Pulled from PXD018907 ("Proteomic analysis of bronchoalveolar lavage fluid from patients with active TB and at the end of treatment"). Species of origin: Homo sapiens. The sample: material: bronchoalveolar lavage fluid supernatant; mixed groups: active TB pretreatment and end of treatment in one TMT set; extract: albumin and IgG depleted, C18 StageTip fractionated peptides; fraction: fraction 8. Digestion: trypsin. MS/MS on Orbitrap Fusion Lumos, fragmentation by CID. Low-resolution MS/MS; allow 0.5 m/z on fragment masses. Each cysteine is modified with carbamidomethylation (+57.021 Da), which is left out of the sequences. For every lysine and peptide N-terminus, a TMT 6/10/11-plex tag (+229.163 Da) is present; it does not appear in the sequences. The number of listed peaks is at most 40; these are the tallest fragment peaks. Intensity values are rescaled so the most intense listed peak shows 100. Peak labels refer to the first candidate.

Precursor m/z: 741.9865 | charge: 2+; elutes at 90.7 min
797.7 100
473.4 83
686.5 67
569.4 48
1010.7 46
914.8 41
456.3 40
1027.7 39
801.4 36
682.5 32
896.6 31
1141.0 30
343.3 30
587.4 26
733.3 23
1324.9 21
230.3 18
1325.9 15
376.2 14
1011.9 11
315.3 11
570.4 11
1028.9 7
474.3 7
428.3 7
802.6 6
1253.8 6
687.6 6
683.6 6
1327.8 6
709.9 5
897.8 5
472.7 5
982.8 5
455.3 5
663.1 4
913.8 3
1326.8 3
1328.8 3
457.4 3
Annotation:
* 376.2 = y1 +K
* 473.4 = y2 +P
* 587.4 = y3 +N
* 686.5 = y4 +V
* 801.4 = y5 +D
* 914.8 = y6 +L
* 1027.7 = y7 +L
* 1141.0 = y8 +I
* 343.3 = b1 +L
* 456.3 = b2 +I
* 569.4 = b3 +L
* 682.5 = b4 +L
* 797.7 = b5 +D
* 896.6 = b6 +V
* 1010.7 = b7 +N
* 455.3 = y2-18
* 315.3 = a1
* 428.3 = a2
* 982.8 = a7
* 733.3 = precursor-18^2
* 457.4 = b2+i
* 474.3 = y2+i
* 683.6 = b4+i
* 687.6 = y4+i
* 802.6 = y5+i
* 897.8 = b6+i
Proposed sequence: LILLDVNPK, probability 99%
Mods: only the fixed ones | Chemical formula: C64[13C]8H125N13[15N]2O17 | Calculated mass: 1481.9587 Da | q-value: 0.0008 | Source protein: Protein-glutamine gamma-glutamyltransferase 2 (TGM2, P21980) | Position in protein: 194-202 | Precursor neutral mass: 1481.958 Da | Termini: one end was not made by the enzyme | Stretches of unproven order: none